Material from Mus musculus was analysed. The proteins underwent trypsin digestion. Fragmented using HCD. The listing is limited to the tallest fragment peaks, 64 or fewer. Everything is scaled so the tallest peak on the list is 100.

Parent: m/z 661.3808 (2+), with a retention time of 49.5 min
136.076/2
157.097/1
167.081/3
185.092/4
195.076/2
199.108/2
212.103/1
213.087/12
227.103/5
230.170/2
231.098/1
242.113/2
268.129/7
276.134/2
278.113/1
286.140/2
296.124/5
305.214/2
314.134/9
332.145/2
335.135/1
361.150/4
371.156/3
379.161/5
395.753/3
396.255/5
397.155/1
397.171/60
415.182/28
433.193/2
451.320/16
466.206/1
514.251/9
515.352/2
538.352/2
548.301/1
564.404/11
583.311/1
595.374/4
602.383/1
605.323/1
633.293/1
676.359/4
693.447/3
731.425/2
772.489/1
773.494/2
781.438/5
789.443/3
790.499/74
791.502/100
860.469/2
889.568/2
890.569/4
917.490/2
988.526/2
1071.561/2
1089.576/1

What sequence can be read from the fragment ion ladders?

With m/z 661.3808 and charge 2+, the precursor has a neutral mass of 1320.747 Da.

Starting from water plus a proton (19.018), the y series reads from the C-terminus:
y1 451.320: +432.302 = K(+304.21)
y2 564.404: +113.084 = L/I
y3 693.447: +129.043 = E
y4 790.499: +97.052 = P
y5 889.568: +99.069 = V
The last y ion falls 432.19 short of MH+, which corresponds to a gap that this step does not resolve

b ladder as read from the N-terminus, with a proton (1.007) as the base:
b2 231.098: +230.091 = a gap that may be E + T, or M + V (this step gives no order)
b3 332.145: +101.047 = T
b4 433.193: +101.048 = T

So far the sequence reads (230.091 Da)TTVPELK(+304.21), with masses in place of the unread parts. L = Leu or Ile.

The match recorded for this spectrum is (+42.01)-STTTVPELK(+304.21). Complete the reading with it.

Gap 230.091 -> (+42.01)-ST (230.090)
Whole peptide: calculated 1320.746 Da, measured 1320.747.

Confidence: high, 99%
Interpreted peaks: 213.087 is b2-H2O, 231.098 is b2, 305.214 is whole tag, 314.134 is b3-H2O, 332.145 is b3, 395.753 is y4^2, 415.182 is b4-H2O, 433.193 is b4, 451.320 is y1, 514.251 is b5-H2O, 564.404 is y2, 693.447 is y3, 772.489 is y4-H2O, 790.499 is y4, 889.568 is y5